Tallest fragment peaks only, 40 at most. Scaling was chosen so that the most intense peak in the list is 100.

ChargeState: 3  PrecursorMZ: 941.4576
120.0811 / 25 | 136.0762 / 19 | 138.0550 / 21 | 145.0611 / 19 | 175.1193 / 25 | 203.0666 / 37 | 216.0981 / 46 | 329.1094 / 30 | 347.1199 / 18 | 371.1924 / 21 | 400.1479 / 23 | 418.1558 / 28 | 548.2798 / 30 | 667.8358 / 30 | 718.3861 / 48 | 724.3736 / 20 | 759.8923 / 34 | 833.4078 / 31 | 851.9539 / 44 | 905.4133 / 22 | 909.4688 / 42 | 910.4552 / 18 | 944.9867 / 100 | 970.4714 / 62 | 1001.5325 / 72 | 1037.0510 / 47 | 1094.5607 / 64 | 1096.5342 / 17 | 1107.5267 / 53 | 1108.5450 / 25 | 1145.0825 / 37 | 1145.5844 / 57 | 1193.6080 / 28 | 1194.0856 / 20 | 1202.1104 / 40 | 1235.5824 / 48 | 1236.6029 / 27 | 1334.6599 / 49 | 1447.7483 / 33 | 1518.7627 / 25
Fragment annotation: 175.1193 [y1+ +R]; 548.2798 [y5+]; 718.3861 [y7+ +AV]; 833.4078 [y8+ +D]; 970.4714 [y9+ +H]; 1107.5267 [y10+ +H]; 1235.5824 [y11+ +Q]; 1334.6599 [y12+ +V]; 667.8358 [y12++]; 1447.7483 [y13+ +I]; 724.3736 [y13++]; 759.8923 [y14++ +A]; 851.9539 [y16++ +AL]; 909.4688 [y17++ +D]; 944.9867 [y18++ +A]; 1001.5325 [y19++ +L]; 1037.0510 [y20++ +A]; 1094.5607 [y21++ +D]; 1145.0825 [y22++ +T]; 1202.1104 [y23++ +N]; 203.0666 [b2+ +SD]; 347.1199 [b4+ +SG]; 418.1558 [b5+ +A]; 329.1094 [b4-H2O+]; 400.1479 [b5-H2O+]; 145.0611 [SG internal]; 216.0981 [NT internal]; 371.1924 [DALA internal]; 1145.5844 [y22++ M+1]
Best candidate: SDSGANTDALADALAIVQHHDAVSGTQR isolated at M+2 (0.99)
Formula: C115H186N38O45 | Theoretical neutral mass: 2819.3434 Da | Matched intensity: 83% | Cleavages seen: 20 of 27 | Protein: Alpha-mannosidase (RchiOBHm_Chr2g0176491, A0A2P6S6R7) | Observed mass: 2821.351 Da (M+2 peak) | Stretches of unproven order: S1-D2, S3-G4, A13-L14, A22-V23, S24-Q27

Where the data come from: The biological source of the sample is Rosa x damascena. Sample details: material: stem cell-derived exosome; extract: SDS-PAGE in-gel tryptic digest. Proteolysis was carried out with trypsin. MS/MS acquired on Q Exactive.